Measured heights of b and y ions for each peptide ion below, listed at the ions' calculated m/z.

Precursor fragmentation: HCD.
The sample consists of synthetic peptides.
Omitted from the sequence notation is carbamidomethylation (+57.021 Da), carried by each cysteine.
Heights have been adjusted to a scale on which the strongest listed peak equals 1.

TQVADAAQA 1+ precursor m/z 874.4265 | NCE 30
218.114 (0.190) "y2"
230.114 (1.000) "b2"
329.182 (0.630) "b3"
400.219 (0.290) "b4"
586.283 (0.260) "b6"
657.320 (0.350) "b7"

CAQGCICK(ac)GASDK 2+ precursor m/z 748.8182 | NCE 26
147.113 (0.050) "y1"
232.075 (0.300) "b2"
262.140 (0.040) "y2"
349.172 (0.230) "y3"
360.134 (0.450) "b3"
417.155 (0.060) "b4"
420.209 (0.030) "y4"
477.230 (0.430) "y5"
633.284 (0.340) "y11(2+)"
647.336 (0.150) "y6"
668.803 (0.130) "y12(2+)"
690.270 (0.040) "b6"
807.367 (0.530) "y7"
920.451 (0.310) "y8"
1020.406 (0.040) "b8"
1080.481 (0.250) "y9"
1137.503 (1.000) "y10"
1148.465 (0.050) "b10"
1265.561 (0.320) "y11"

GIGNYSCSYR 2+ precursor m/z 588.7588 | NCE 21
171.113 (0.430) "b2"
175.119 (0.070) "y1"
228.134 (0.120) "b3"
338.182 (0.060) "y2"
342.177 (0.170) "b4"
418.174 (0.080) "y6(2+)"
425.214 (0.150) "y3"
475.195 (0.070) "y7(2+)"
503.706 (0.600) "y8(2+)"
505.241 (0.210) "b5"
560.248 (0.090) "y9(2+)"
585.245 (0.310) "y4"
592.273 (0.020) "b6"
672.277 (1.000) "y5"
752.303 (0.010) "b7"
835.340 (0.490) "y6"
839.335 (0.010) "b8"
949.383 (0.140) "y7"
1002.399 (0.010) "b9"
1006.405 (0.980) "y8"